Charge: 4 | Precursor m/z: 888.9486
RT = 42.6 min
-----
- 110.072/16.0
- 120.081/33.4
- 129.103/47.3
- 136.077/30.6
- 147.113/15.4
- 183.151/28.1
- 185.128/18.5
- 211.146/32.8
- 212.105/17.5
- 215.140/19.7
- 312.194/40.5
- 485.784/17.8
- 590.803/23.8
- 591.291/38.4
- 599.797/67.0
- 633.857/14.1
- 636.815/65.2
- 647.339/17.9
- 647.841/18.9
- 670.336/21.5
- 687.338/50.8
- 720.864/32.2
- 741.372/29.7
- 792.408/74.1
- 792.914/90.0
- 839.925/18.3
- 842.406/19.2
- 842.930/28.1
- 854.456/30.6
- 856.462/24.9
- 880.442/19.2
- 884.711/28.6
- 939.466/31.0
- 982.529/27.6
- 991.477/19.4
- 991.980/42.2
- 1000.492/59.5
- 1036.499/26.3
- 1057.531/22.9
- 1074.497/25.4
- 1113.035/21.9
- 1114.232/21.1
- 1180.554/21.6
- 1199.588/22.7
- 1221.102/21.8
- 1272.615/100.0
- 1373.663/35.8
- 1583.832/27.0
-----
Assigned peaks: 1272.615 -> y11; 636.815 -> y11²⁺; 1373.663 -> y12 +T; 687.338 -> y12²⁺; 792.408 -> y14²⁺ +PI; 842.930 -> y15²⁺ +T; 1000.492 -> y18²⁺ +GEE; 670.336 -> b5; 741.372 -> b6 +A; 854.456 -> b7 +L; 982.529 -> b8 +Q; 599.797 -> b10²⁺ +DT; 720.864 -> b12²⁺ +LE; 991.477 -> y18-H2O²⁺; 991.980 -> y18-NH3²⁺; 1113.035 -> y20-NH3²⁺; 590.803 -> b10-H2O²⁺; 591.291 -> b10-NH3²⁺; 647.339 -> b11-H2O²⁺; 183.151 -> internal PI-CO; 185.128 -> internal AL; 211.146 -> internal PI; 215.140 -> internal TL; 312.194 -> internal TPI; 110.072 -> imm(H); 120.081 -> imm(F); 136.077 -> imm(Y); 647.841 -> b11-H2O²⁺ isotope; 792.914 -> y14²⁺ isotope
Plausible peptides:
1) IHQYQALQDTLELGEETPITPGDFHSIWGTR | 0.90
PTMs: none
Elemental formula: C159H238N42O51
Explained intensity: 72%
Bonds covered: 11 of 30
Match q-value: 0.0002

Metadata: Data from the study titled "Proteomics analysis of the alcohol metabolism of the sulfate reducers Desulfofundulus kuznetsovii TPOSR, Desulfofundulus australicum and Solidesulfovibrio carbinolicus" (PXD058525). The sample: material: cells; genotype: wild type; treatment: electron donor: methanol; dose: 20 mM; medium: sulfate basal medium with cobalt and vitamin B12; time: mid-exponential phase. Proteins were digested with trypsin. The instrument in this experiment was Orbitrap Exploris 480; ions were fragmented by HCD.